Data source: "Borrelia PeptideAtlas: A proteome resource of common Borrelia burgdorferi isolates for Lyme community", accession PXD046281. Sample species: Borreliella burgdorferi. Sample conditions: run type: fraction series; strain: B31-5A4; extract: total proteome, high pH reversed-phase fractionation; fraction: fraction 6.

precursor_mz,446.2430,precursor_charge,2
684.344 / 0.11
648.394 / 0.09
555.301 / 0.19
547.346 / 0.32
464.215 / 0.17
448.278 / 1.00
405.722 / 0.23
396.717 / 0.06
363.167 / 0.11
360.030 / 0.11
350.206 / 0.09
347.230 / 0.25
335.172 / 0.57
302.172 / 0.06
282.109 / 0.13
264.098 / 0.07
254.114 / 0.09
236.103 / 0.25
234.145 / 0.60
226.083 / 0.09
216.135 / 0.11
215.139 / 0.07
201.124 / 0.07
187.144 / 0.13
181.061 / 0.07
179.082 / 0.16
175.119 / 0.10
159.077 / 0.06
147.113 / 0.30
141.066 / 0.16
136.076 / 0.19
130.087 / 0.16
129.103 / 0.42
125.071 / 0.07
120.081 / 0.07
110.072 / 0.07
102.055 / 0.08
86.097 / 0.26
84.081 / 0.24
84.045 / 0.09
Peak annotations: 84.05: imm. E-H2O, 84.08: imm. K-NH3, 86.10: imm. L/I, 102.06: imm. E, 129.10: y1-H2O, 130.09: y1-NH3, 147.11: y1, 216.14: y2-H2O, 234.15: y2, 302.17: TIS internal, 347.23: y3, 448.28: y4
Best hit: KEAN(deam)TISK
Confidence: 99%
Next best: nothing close
Modifications: deamidation on N4 | Precursor mass error: +0.6 ppm | Bonds covered: 4 of 7 | Measured neutral mass: 890.471 Da | Order taken from the database: K1-N4